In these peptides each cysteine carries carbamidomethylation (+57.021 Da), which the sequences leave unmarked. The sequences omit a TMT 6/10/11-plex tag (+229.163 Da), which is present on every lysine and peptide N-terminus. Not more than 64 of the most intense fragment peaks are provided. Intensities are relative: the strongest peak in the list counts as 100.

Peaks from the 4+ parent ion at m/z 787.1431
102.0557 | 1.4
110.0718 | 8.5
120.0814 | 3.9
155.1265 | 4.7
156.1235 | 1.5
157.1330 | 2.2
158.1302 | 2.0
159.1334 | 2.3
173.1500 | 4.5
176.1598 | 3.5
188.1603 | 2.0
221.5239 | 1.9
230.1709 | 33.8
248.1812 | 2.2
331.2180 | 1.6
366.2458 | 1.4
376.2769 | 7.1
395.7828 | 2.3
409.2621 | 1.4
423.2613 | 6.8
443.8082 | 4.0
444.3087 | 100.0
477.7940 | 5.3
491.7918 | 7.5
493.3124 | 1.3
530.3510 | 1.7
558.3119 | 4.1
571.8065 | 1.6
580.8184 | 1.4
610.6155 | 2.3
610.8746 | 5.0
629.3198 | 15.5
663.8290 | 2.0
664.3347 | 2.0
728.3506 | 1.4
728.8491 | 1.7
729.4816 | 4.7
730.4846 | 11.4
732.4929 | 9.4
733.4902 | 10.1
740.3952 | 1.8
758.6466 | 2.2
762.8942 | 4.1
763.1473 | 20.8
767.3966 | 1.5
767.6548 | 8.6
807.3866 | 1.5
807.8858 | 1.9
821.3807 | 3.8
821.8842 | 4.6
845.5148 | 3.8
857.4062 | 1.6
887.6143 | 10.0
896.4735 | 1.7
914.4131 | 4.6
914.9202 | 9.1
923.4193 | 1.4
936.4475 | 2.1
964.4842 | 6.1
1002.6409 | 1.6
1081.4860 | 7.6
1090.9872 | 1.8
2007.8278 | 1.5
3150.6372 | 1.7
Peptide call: EKEHCDS(ph)EGEADAFDPGKK (confidence 99%)
Mods: phosphorylation on S7
Formula: C120[13C]16H214N29[15N]4O47PS
Error: +5.9 ppm
Bonds covered: 9 of 18
Protein match: Bromodomain-containing protein 9 (Brd9, Q3UQU0)
Residues: 97-115
Taxon: Mus musculus
Observed mass: 3144.543 Da
Order taken from the database: E1-E3, S7-D12, A13-F14, G17-K18
Assignments:
102.0557 | 1.4 [immonium E]
110.0718 | 8.5 [immonium H]
120.0814 | 3.9 [immonium F]
155.1265 | 4.7 [n/a]
156.1235 | 1.5 [n/a]
157.1330 | 2.2 [n/a]
158.1302 | 2.0 [n/a]
159.1334 | 2.3 [n/a]
173.1500 | 4.5 [n/a]
176.1598 | 3.5 [n/a]
188.1603 | 2.0 [n/a]
221.5239 | 1.9 [n/a]
230.1709 | 33.8 [whole tag]
248.1812 | 2.2 [n/a]
331.2180 | 1.6 [a1+]
366.2458 | 1.4 [n/a]
376.2769 | 7.1 [y1+]
395.7828 | 2.3 [y3++]
409.2621 | 1.4 [n/a]
423.2613 | 6.8 [b3++]
443.8082 | 4.0 [n/a]
444.3087 | 100.0 [y4++]
477.7940 | 5.3 [n/a]
491.7918 | 7.5 [b4++]
493.3124 | 1.3 [y5-NH3++]
530.3510 | 1.7 [n/a]
558.3119 | 4.1 [n/a]
571.8065 | 1.6 [b5++]
580.8184 | 1.4 [n/a]
610.6155 | 2.3 [n/a]
610.8746 | 5.0 [y7++]
629.3198 | 15.5 [b6++]
663.8290 | 2.0 [b7-H3PO4++]
664.3347 | 2.0 [b7-H3PO4++ iso1]
728.3506 | 1.4 [b8-H3PO4++]
728.8491 | 1.7 [b8-H3PO4++ iso1]
729.4816 | 4.7 [n/a]
730.4846 | 11.4 [n/a]
732.4929 | 9.4 [n/a]
733.4902 | 10.1 [n/a]
740.3952 | 1.8 [n/a]
758.6466 | 2.2 [n/a]
762.8942 | 4.1 [n/a]
763.1473 | 20.8 [n/a]
767.3966 | 1.5 [n/a]
767.6548 | 8.6 [n/a]
807.3866 | 1.5 [n/a]
807.8858 | 1.9 [n/a]
821.3807 | 3.8 [b10-H3PO4++]
821.8842 | 4.6 [b10-H3PO4++ iso1]
845.5148 | 3.8 [b3+]
857.4062 | 1.6 [n/a]
887.6143 | 10.0 [y4+]
896.4735 | 1.7 [n/a]
914.4131 | 4.6 [b12-H3PO4++]
914.9202 | 9.1 [b12-H3PO4++ iso1]
923.4193 | 1.4 [n/a]
936.4475 | 2.1 [y13-NH3++]
964.4842 | 6.1 [n/a]
1002.6409 | 1.6 [y5+]
1081.4860 | 7.6 [n/a]
1090.9872 | 1.8 [n/a]
2007.8278 | 1.5 [n/a]
3150.6372 | 1.7 [n/a]

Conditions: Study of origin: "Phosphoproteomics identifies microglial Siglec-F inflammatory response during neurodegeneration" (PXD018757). This one is from Mus musculus. Conditions of this sample: method: TMT labelled, phosphopeptide enrichment, LC-MS/MS. The enzyme used for digestion was trypsin. MS/MS fragmentation: HCD.